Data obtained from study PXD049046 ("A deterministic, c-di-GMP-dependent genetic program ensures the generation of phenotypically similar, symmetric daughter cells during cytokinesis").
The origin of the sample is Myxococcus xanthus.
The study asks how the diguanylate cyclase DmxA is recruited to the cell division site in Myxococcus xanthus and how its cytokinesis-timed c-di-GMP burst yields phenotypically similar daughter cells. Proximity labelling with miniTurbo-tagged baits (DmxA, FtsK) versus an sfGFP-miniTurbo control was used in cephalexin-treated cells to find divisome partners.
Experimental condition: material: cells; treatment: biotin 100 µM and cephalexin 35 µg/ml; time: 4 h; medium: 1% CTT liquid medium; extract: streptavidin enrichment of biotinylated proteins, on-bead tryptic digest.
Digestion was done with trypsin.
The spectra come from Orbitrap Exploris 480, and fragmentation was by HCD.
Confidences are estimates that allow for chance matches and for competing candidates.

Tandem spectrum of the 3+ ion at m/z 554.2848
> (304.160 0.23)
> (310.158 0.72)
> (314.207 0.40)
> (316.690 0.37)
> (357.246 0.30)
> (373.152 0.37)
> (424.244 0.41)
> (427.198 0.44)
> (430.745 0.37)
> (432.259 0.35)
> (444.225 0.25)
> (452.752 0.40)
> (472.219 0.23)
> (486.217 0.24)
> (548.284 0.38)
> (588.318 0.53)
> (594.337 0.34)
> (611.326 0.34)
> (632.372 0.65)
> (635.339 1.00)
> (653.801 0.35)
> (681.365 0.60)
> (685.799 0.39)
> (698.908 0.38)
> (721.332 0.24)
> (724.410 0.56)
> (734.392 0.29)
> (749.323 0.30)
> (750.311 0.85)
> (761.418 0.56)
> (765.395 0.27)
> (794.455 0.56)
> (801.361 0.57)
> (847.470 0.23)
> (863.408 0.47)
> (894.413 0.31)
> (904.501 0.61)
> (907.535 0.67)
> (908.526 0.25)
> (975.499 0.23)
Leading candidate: MK[+226.0776]TVDVESLKER
Match confidence: 90%
Other contenders: none
Calculated mass: 1659.8324 Da
Error: +0.1 ppm
Intensity explained: 28%
Bond coverage: 8 of 11
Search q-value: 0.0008
Taxon: Myxococcus xanthus
Precursor neutral mass: 1659.833 Da
Residues whose order the peaks leave open: T3-V4, S8-L9, E11-R12
Matched peaks:
632.372  y5
801.361  b5
761.418  y6
588.318  y10^2+
548.284  parent-18^3+
430.745  y7^2+
316.690  y5^2+
432.259  y3
765.395  y11^2+
486.217  b2
975.499  y8
304.160  y2